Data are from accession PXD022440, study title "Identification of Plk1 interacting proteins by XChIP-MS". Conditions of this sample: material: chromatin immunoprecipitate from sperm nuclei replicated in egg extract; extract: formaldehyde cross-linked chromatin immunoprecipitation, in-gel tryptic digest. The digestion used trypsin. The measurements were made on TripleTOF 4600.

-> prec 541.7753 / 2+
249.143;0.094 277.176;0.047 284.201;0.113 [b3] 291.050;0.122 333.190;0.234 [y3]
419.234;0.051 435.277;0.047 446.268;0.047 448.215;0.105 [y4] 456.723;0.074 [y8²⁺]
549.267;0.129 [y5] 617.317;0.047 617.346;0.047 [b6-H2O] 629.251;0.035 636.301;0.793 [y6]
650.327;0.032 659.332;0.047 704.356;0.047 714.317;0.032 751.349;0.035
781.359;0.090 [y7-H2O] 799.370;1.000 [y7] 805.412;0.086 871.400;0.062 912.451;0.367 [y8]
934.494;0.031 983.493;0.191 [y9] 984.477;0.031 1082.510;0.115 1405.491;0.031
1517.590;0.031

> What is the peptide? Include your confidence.
VAIYSTDGTR
Chance of being right: 99%

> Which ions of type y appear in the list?
y3, y4, y5, y6, y7, y8 and y9.